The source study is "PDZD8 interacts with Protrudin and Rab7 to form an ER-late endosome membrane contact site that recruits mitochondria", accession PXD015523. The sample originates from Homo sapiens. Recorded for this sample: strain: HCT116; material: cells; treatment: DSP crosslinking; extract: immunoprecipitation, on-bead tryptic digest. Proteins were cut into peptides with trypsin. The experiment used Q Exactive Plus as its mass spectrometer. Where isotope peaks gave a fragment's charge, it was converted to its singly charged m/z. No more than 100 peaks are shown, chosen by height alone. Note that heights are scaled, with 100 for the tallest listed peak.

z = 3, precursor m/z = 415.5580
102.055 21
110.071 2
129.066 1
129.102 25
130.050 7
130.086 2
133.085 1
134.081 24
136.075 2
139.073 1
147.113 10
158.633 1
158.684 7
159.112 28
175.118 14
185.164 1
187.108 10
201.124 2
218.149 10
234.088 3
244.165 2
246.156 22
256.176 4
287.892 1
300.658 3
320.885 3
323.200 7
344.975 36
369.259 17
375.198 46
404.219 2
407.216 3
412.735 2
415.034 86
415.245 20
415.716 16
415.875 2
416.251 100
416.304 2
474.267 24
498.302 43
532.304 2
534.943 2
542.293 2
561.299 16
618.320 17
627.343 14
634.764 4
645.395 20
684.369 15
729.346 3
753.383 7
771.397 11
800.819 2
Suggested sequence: RVLEEGSVEAR 0.99
Calculated monoisotopic mass: 1243.6521 Da | Precursor mass error: +0.1 ppm | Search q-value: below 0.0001
Marked peaks: 102.06 is immonium E | 159.11 is int SV-CO | 175.12 is y1 | 187.11 is int SV | 246.16 is y2 | 256.18 is b2 | 300.66 is y6-H2O++ | 369.26 is b3 | 375.20 is y3 | 474.27 is y4 | 498.30 is b4 | 561.30 is y5 | 618.32 is y6 | 627.34 is b5 | 684.37 is b6 | 729.35 is y7-H2O | 753.38 is b7-H2O | 771.40 is b7